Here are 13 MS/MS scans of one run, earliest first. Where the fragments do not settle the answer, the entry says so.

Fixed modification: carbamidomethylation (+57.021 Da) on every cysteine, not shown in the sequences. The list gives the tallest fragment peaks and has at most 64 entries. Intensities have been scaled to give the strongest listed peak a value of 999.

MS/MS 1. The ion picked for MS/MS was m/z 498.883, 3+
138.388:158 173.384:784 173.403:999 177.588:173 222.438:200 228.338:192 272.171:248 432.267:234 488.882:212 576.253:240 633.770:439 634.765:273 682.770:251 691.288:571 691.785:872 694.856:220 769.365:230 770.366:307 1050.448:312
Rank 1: IDDTDSDWDREK
Match confidence: 90%
Monoisotopic mass: 1493.6270 Da | Explained intensity: 39% | Protein's organism: Ferrimicrobium acidiphilum | Precursor neutral mass: 1493.627 Da | Stretches of unproven order: D5-K12
Peak labels: 1050.448 = y8, 576.253 = y9(2+), 633.770 = y10(2+), 691.288 = y11(2+), 682.770 = y11-NH3(2+), 691.785 = y11(2+) 13C

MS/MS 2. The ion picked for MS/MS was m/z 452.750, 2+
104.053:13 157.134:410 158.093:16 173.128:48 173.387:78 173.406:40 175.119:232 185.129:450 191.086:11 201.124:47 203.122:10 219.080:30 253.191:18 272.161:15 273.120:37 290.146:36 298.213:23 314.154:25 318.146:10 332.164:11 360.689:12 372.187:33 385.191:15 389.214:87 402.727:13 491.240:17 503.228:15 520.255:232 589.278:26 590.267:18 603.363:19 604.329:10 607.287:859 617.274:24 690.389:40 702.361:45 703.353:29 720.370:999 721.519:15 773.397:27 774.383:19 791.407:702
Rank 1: IALSMVDR
Match confidence: 99%
Monoisotopic mass: 903.4848 Da | Explained intensity: 93% | Protein's organism: Ferrimicrobium acidiphilum | Precursor neutral mass: 903.485 Da | Stretches of unproven order: none
Peak labels: 175.119 = y1, 290.146 = y2, 389.214 = y3, 520.255 = y4, 607.287 = y5, 720.370 = y6, 360.689 = y6(2+), 791.407 = y7, 185.129 = b2, 298.213 = b3, 158.093 = y1-NH3, 273.120 = y2-NH3, 372.187 = y3-NH3, 503.228 = y4-NH3, 589.278 = y5-H2O, 702.361 = y6-H2O, 773.397 = y7-H2O, 774.383 = y7-NH3, 157.134 = a2, 173.128 = int. LS-CO, 191.086 = int. SM-CO, 201.124 = int. LS, 219.080 = int. SM, 272.161 = int. ALS, 314.154 = int. LSM-H2O, 318.146 = int. SMV, 332.164 = int. LSM, 104.053 = Imm-M

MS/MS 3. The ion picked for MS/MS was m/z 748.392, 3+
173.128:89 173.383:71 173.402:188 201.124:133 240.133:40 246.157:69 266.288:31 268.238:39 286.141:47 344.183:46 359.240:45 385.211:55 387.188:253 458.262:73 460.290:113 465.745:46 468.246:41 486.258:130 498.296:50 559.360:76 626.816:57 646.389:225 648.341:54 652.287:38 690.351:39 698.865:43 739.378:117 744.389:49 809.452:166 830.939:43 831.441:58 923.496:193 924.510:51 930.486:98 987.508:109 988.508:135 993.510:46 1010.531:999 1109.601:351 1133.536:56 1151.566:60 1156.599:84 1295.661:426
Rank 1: SISLGDLDWLPASQ(deam)AESLIAR
Match confidence: 45%
Alternatives: SISLGDLDWLPASQAESLIAR as its M+1 isotope [5%]
Precursor neutral mass: 2242.154 Da
Peak labels under the best match: 246.157 = y2, 359.240 = y3, 559.360 = y5, 201.124 = b2, 458.262 = b5, 173.128 = a2

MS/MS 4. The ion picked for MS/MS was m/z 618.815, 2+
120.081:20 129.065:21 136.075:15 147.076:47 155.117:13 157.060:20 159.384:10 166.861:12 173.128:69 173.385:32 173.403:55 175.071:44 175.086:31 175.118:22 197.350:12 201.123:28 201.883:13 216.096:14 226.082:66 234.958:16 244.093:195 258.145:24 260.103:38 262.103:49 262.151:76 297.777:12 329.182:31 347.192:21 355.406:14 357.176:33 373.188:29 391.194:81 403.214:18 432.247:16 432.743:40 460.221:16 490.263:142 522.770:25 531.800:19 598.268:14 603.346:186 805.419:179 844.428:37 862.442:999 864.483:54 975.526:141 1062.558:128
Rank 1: SSSIGW(ox)LVESR
Match confidence: 90%
Monoisotopic mass: 1235.6146 Da | Explained intensity: 82% | Protein's organism: Ferrimicrobium acidiphilum | Precursor neutral mass: 1235.615 Da | Stretches of unproven order: none
Peak labels: 175.118 = y1, 262.151 = y2, 391.194 = y3, 490.263 = y4, 603.346 = y5, 805.419 = y6, 403.214 = y6(2+), 862.442 = y7, 975.526 = y8, 1062.558 = y9, 175.071 = b2, 262.103 = b3, 844.428 = y7-H2O, 157.060 = b2-H2O, 244.093 = b3-H2O, 357.176 = b4-H2O, 147.076 = a2, 173.128 = int. SI-CO, 201.123 = int. SI, 258.145 = int. SIG, 260.103 = int. GW(ox), 373.188 = int. IGW(ox), 460.221 = int. SIGW(ox)

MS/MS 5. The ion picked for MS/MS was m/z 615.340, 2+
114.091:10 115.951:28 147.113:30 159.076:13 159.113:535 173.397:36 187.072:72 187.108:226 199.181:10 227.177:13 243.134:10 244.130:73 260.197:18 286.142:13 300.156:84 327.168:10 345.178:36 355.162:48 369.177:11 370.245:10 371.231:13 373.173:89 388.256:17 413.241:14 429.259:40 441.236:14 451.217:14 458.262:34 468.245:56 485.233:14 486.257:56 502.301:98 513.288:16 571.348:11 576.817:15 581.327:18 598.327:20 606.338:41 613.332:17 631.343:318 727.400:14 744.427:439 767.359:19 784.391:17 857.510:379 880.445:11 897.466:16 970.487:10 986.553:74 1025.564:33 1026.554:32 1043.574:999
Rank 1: SVGELIQ(deam)NQLK
Match confidence: 98%
Monoisotopic mass: 1228.6663 Da | Explained intensity: 94% | Protein's organism: Ferrimicrobium acidiphilum | Precursor neutral mass: 1228.665 Da | Stretches of unproven order: S1-V2
Peak labels: 147.113 = y1, 260.197 = y2, 388.256 = y3, 502.301 = y4, 631.343 = y5, 744.427 = y6, 857.510 = y7, 429.259 = y7(2+), 986.553 = y8, 1043.574 = y9, 187.108 = b2, 244.130 = b3, 373.173 = b4, 486.257 = b5, 970.487 = b9, 370.245 = y3-H2O, 371.231 = y3-NH3, 727.400 = y6-NH3, 1025.564 = y9-H2O, 1026.554 = y9-NH3, 513.288 = y9-H2O(2+), 355.162 = b4-H2O, 468.245 = b5-H2O, 581.327 = b6-H2O, 159.113 = a2, 345.178 = a4, 458.262 = a5, 606.338 = precursor-H2O(2+), 159.076 = int. GE-CO, 187.072 = int. GE, 199.181 = int. LI-CO, 227.177 = int. LI, 243.134 = int. EL, 286.142 = int. VGE, 300.156 = int. GEL, 413.241 = int. GELI, 485.233 = int. IQ(deam)NQ

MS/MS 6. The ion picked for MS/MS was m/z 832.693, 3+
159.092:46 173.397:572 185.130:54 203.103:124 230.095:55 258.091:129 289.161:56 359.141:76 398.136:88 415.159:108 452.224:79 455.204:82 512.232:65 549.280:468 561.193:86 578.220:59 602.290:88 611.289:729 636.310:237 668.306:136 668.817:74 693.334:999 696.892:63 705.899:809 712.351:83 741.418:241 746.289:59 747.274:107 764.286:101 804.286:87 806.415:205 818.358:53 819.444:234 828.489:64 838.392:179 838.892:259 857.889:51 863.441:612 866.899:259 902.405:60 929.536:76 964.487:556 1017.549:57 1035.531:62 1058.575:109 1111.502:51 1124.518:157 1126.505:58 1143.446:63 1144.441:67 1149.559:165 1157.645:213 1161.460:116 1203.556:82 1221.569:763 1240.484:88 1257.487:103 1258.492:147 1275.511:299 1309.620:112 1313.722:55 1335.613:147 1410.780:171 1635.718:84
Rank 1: GNN(deam)GAYDAGPGWNPCTGLGSPYGGR
Match confidence: 75%
Alternatives: GN(deam)NGAYDAGPGWNPCTGLGSPYGGR [20%]
Protein's organism: Ferrimicrobium acidiphilum | Precursor neutral mass: 2495.057 Da
Peak labels under the best match: 289.161 = y3, 452.224 = y4, 549.280 = y5, 636.310 = y6, 693.334 = y7, 806.415 = y8, 863.441 = y9, 964.487 = y10, 1124.518 = y11, 1221.569 = y12, 611.289 = y12(2+), 1335.613 = y13, 668.306 = y13(2+), 838.392 = y16(2+), 866.899 = y17(2+), 415.159 = b5, 578.220 = b6, 764.286 = b8, 1161.460 = b12, 1275.511 = b13, 1203.556 = y12-H2O, 602.290 = y12-H2O(2+), 857.889 = y17-H2O(2+), 398.136 = b5-NH3, 561.193 = b6-NH3, 804.286 = b9-NH3, 1143.446 = b12-H2O, 1144.441 = b12-NH3, 1257.487 = b13-H2O, 1258.492 = b13-NH3, 230.095 = int. PC-CO, 258.091 = int. PC, 359.141 = int. PCT, 455.204 = int. PGWN, 159.092 = Imm-W, 838.892 = y16(2+) 13C

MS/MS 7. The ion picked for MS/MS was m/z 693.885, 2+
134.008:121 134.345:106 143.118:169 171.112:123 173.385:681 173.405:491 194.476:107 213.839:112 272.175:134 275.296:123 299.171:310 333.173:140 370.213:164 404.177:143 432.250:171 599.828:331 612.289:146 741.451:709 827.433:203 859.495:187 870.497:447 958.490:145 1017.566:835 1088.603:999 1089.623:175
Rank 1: GIQAFEPVLVEGK
Match confidence: 99%
Monoisotopic mass: 1385.7555 Da | Explained intensity: 60% | Protein's organism: Ferrimicrobium acidiphilum | Precursor neutral mass: 1385.755 Da | Stretches of unproven order: G1-I2, P7-L9, E11-K13
Peak labels: 333.173 = y3, 432.250 = y4, 741.451 = y7, 870.497 = y8, 1017.566 = y9, 1088.603 = y10, 171.112 = b2, 299.171 = b3, 370.213 = b4, 599.828 = y11-H2O(2+), 143.118 = a2

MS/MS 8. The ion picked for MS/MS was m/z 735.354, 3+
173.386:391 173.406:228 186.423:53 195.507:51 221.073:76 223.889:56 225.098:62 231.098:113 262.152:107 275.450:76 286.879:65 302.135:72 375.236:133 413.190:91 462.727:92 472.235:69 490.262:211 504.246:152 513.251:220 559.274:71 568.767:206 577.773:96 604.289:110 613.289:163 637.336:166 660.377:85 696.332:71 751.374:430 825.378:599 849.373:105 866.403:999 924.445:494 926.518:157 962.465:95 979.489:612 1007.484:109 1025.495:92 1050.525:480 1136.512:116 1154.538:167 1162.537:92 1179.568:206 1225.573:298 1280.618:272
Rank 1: SHQ(deam)LTQEVTEALDNFDLSR
Match confidence: 50%
Alternatives: SHQLTQ(deam)EVTEALDNFDLSR [45%]
Protein's organism: Ferrimicrobium acidiphilum | Precursor neutral mass: 2203.040 Da
Peak labels under the best match: 262.152 = y2, 375.236 = y3, 490.262 = y4, 637.336 = y5, 751.374 = y6, 866.403 = y7, 979.489 = y8, 1050.525 = y9, 1179.568 = y10, 1280.618 = y11, 225.098 = b2, 696.332 = b6, 825.378 = b7, 413.190 = b7(2+), 924.445 = b8, 462.727 = b8(2+), 1025.495 = b9, 513.251 = b9(2+), 1154.538 = b10, 577.773 = b10(2+), 1225.573 = b11, 613.289 = b11(2+), 849.373 = y7-NH3, 962.465 = y8-NH3, 1162.537 = y10-NH3, 1007.484 = b9-H2O, 504.246 = b9-H2O(2+), 568.767 = b10-H2O(2+), 604.289 = b11-H2O(2+), 231.098 = int. TE, 302.135 = int. TEA

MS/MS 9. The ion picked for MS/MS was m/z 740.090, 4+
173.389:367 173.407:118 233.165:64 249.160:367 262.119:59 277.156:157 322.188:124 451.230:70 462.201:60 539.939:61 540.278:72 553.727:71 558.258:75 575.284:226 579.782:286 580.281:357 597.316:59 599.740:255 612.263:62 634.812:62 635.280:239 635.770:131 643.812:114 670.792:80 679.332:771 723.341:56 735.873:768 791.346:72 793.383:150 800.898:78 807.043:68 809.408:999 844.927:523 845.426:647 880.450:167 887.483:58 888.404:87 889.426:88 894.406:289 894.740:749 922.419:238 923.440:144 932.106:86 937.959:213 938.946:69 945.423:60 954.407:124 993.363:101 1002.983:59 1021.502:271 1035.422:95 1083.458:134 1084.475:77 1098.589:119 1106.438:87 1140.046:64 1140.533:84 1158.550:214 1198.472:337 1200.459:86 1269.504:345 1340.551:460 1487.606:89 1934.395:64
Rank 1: YLFDHDYQ(deam)DAAFLAQHVENVEEFR
Match confidence: 99%
Monoisotopic mass: 2956.3304 Da | Explained intensity: 77% | Protein's organism: Ferrimicrobium acidiphilum | Precursor neutral mass: 2956.331 Da | Stretches of unproven order: F3-D4, H5-D6, L13-A14, F23-R24
Peak labels: 322.188 = y2, 451.230 = y3, 580.281 = y4, 679.332 = y5, 793.383 = y6, 922.419 = y7, 1021.502 = y8, 1158.550 = y9, 579.782 = y9(2+), 643.812 = y10(2+), 735.873 = y12(2+), 809.408 = y13(2+), 539.939 = y13(3+), 844.927 = y14(2+), 880.450 = y15(2+), 937.959 = y16(2+), 807.043 = y20(3+), 894.406 = y22(3+), 932.106 = y23(3+), 277.156 = b2, 791.346 = b6, 954.407 = b7, 1083.458 = b8, 1198.472 = b9, 599.740 = b9(2+), 1269.504 = b10, 1340.551 = b11, 1487.606 = b12, 1140.533 = y9-H2O, 634.812 = y10-H2O(2+), 800.898 = y13-NH3(2+), 249.160 = a2, 540.278 = y13(3+) 13C, 845.426 = y14(2+) 13C, 894.740 = y22(3+) 13C

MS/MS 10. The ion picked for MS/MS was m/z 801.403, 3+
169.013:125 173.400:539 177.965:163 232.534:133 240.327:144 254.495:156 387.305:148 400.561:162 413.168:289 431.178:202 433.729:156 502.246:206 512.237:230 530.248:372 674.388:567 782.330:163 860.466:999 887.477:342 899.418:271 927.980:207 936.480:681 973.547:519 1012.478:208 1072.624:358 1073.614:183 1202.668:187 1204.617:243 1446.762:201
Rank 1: ETEAVPAEQGSTEVIWSDLLAR as its M+1 isotope
Match confidence: 90%
Monoisotopic mass: 2400.1809 Da | Explained intensity: 59% | Protein's organism: Ferrimicrobium acidiphilum | Precursor neutral mass: 2401.187 Da (M+1 peak) | Stretches of unproven order: E1-A4, P6-Q9, S11-E13, S17-R22
Peak labels: 674.388 = y6, 860.466 = y7, 973.547 = y8, 1072.624 = y9, 1446.762 = y13, 936.480 = y17(2+), 431.178 = b4, 530.248 = b5, 1012.478 = b10, 927.980 = y17-NH3(2+), 413.168 = b4-H2O, 512.237 = b5-H2O

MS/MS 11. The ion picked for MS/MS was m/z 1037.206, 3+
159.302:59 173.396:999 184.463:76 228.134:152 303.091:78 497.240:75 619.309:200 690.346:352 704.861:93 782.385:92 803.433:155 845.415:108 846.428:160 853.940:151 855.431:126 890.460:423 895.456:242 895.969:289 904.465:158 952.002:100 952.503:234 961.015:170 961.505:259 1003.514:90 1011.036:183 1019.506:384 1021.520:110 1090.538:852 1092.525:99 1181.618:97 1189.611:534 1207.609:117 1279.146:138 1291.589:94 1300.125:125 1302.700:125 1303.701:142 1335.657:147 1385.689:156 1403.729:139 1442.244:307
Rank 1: VQLNVEEVRNPELDATLVAQ(deam)SIADQ(deam)ISR
Match confidence: 90%
Monoisotopic mass: 3108.5939 Da | Explained intensity: 58% | Protein's organism: Ferrimicrobium acidiphilum | Precursor neutral mass: 3108.596 Da | Stretches of unproven order: V1-Q2, L3-N10, P11-A15, D24-R28
Peak labels: 619.309 = y5, 690.346 = y6, 803.433 = y7, 890.460 = y8, 1019.506 = y9, 1090.538 = y10, 1189.611 = y11, 1302.700 = y12, 1403.729 = y13, 961.505 = y26(3+), 228.134 = b2, 1181.618 = b10, 853.940 = b15(2+), 904.465 = b16(2+), 961.015 = b17(2+), 845.415 = b15-NH3(2+), 895.456 = b16-H2O(2+), 952.002 = b17-H2O(2+), 952.503 = b17-NH3(2+), 1303.701 = y12 13C

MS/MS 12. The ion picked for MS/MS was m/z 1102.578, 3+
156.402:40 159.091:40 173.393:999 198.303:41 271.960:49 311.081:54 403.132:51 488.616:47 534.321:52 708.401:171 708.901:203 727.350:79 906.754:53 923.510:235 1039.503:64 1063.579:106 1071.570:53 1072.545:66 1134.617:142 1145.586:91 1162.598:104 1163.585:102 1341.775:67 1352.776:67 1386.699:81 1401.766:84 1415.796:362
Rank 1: LLTGYNVNTWPVTNWEPALAQTVM(ox)SGLLAK as its M+2 isotope
Match confidence: 60%
Precursor neutral mass: 3304.712 Da (M+2 peak)
Peak labels: 1063.579 = y10, 1134.617 = y11, 1415.796 = y14, 708.401 = y14(2+), 1071.570 = y20(2+), 1162.598 = b10, 159.091 = Imm-W, 708.901 = y14(2+) 13C

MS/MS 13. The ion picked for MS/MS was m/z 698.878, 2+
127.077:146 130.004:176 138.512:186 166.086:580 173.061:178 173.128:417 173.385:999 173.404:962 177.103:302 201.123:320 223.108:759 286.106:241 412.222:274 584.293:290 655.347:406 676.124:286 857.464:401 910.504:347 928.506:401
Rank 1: SLSAAATAIAAFVGF
Match confidence: 90%
Monoisotopic mass: 1395.7398 Da | Explained intensity: 51% | Protein's organism: Ferrimicrobium acidiphilum | Precursor neutral mass: 1395.741 Da | Stretches of unproven order: S1-L2, S3-A10, F12-V13
Peak labels: 166.086 = y1, 223.108 = y2, 201.123 = b2, 857.464 = b10, 928.506 = b11, 412.222 = b5-H2O, 655.347 = b8-H2O, 910.504 = b11-H2O, 173.128 = a2

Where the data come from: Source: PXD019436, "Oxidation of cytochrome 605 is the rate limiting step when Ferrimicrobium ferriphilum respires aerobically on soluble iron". Organism: Ferrimicrobium acidiphilum DSM 19497. Experimental condition: run type: fraction series; strain: DSM 19497; material: cells; fraction: basic reverse phase fraction 09. Proteins were digested with trypsin. Mass spectrometer Orbitrap Fusion, fragmentation HCD.